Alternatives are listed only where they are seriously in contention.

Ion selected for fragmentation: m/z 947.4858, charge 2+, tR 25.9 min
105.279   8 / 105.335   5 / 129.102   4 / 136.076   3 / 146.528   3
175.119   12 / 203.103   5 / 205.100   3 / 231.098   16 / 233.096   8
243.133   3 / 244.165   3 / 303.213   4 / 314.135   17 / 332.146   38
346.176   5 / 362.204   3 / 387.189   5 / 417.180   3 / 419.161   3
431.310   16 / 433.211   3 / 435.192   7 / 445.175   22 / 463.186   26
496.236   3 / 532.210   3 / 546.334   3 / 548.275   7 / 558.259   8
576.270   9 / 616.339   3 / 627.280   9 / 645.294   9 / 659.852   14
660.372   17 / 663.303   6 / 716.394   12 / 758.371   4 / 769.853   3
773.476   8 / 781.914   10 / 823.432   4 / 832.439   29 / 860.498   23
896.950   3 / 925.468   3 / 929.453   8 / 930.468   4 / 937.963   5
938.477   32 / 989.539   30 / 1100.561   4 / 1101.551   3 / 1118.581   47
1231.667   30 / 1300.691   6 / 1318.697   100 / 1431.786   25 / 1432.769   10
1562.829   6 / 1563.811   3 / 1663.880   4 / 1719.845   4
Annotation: y1+ at 175.119 | y2+ at 303.213 | y3+ at 431.310 | y4+ at 546.334 | y7+ at 860.498 | y8+ at 989.539 | y9+ at 1118.581 | y10+ at 1231.667 | y10++ at 616.339 | y11+ at 1318.697 | y11++ at 659.852 | y12+ at 1431.786 | y12++ at 716.394 | y13+ at 1562.829 | y13++ at 781.914 | y14+ at 1663.880 | y14++ at 832.439 | b2+ at 231.098 | b3+ at 332.146 | b4+ at 463.186 | b5+ at 576.270 | b6+ at 663.303 | b15+ at 1719.845 | y9-H2O+ at 1100.561 | y9-NH3+ at 1101.551 | y11-H2O+ at 1300.691 | y14-H2O++ at 823.432 | b3-H2O+ at 314.135 | b4-H2O+ at 445.175 | b5-H2O+ at 558.259 | b6-H2O+ at 645.294 | b7-H2O+ at 758.371 | a2+ at 203.103 | a4+ at 435.192 | a5+ at 548.275 | p-H2O++ at 938.477 | internal TM-CO at 205.100 | internal TM at 233.096 | internal LE at 243.133 | internal TMIS at 433.211
Leading candidate: TETMISLEESINDKKR 99%
Mods: none; Formula: C78H136N22O30S; Theoretical neutral mass: 1892.9513 Da; Explained intensity: 83%; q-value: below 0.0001; Taxon: Cellulophaga lytica; Measured neutral mass: 1892.957 Da

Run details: Species listed for the study: Cellulophaga lytica and Pseudosulfitobacter pseudonitzschiae. Conditions of this sample: material: cells from agar colonies; medium: RMAR agar (1.2% agar). Digestion enzyme: trypsin. Measured on Orbitrap Exploris 480 (HCD).